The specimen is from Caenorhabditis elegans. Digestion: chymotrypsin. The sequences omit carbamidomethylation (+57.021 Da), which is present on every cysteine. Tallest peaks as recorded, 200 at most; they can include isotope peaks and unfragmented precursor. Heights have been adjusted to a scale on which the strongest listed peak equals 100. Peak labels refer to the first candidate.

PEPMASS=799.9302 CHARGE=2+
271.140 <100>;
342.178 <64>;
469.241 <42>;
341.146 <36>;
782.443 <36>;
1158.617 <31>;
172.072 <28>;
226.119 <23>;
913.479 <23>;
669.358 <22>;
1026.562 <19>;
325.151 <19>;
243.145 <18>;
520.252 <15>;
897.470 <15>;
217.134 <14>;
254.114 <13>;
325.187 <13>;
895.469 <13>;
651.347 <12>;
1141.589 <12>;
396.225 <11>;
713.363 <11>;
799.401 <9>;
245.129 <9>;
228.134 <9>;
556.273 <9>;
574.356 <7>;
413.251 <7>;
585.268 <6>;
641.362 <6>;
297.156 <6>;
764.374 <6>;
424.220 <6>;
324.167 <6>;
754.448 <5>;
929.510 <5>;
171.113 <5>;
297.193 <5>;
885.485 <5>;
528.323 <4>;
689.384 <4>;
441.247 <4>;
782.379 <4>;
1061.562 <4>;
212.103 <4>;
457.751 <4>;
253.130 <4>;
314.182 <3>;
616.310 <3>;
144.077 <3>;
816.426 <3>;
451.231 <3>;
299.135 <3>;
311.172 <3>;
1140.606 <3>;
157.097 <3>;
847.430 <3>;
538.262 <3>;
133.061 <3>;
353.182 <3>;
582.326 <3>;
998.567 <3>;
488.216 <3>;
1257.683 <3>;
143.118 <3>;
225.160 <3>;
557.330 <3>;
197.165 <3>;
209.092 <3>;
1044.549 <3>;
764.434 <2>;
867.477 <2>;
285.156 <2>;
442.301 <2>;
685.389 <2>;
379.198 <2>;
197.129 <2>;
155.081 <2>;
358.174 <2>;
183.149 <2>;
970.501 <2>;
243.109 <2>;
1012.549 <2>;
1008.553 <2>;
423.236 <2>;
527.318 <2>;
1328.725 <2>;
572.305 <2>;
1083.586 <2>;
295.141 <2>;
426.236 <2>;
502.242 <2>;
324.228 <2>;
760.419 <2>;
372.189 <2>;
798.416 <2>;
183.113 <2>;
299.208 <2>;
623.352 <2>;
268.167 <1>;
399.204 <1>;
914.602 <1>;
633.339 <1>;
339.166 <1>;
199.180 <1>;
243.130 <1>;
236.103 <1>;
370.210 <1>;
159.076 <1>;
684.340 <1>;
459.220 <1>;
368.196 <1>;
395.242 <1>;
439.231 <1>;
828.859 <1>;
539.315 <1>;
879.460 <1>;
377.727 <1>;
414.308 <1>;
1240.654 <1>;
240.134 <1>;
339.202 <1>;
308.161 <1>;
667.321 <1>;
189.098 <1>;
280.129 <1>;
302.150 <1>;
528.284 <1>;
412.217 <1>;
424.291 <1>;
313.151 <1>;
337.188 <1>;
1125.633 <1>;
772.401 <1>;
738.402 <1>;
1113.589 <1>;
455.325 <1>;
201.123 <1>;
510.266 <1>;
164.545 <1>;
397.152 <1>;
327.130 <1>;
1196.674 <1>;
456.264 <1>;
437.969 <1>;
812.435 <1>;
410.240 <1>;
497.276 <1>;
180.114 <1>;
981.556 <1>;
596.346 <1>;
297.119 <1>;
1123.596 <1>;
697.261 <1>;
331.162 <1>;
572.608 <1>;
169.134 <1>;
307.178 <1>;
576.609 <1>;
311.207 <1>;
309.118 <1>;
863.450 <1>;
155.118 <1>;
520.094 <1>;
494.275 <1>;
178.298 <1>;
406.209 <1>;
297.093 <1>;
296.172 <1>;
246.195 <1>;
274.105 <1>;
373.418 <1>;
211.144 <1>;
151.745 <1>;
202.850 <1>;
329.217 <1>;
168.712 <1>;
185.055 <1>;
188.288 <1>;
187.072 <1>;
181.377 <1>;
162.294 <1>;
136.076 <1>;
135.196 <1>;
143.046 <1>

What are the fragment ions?
133.061 -> y1, 574.356 -> y5, 689.384 -> y6, 760.419 -> y7, 457.751 -> y9(2+), 1061.562 -> y10, 1158.617 -> y11, 1257.683 -> y12, 1328.725 -> y13, 172.072 -> b2, 271.140 -> b3, 342.178 -> b4, 441.247 -> b5, 228.134 -> y2-H2O, 557.330 -> y5-NH3, 897.470 -> y9-NH3, 1140.606 -> y11-H2O, 1141.589 -> y11-NH3, 253.130 -> b3-H2O, 254.114 -> b3-NH3, 324.167 -> b4-H2O, 325.151 -> b4-NH3, 423.236 -> b5-H2O, 424.220 -> b5-NH3, 144.077 -> a2, 243.145 -> a3, 314.182 -> a4, 413.251 -> a5, 143.118 -> int. VA-CO, 155.081 -> int. PG, 157.097 -> int. GV, 159.076 -> int. AD-CO, 169.134 -> int. VP-CO, 171.113 -> int. VA, 183.113 -> int. SI-H2O, 187.072 -> int. AD, 197.129 -> int. VP, 201.123 -> int. SI, 217.134 -> int. PF-CO, 226.119 -> int. PGA, 245.129 -> int. PF, 268.167 -> int. AVP, 302.150 -> int. FPG, 311.207 -> int. KSI-H2O, 313.151 -> int. DKS-H2O, 329.217 -> int. KSI, 331.162 -> int. DKS, 341.146 -> int. PGAD, 372.189 -> int. GADK, 399.204 -> int. PFPG, 442.301 -> int. KSII, 469.241 -> int. PGADK, 556.273 -> int. PGADKS, 585.268 -> int. PFPGAD

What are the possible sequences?
NGVAVPFPGADKSIIN, probability 99%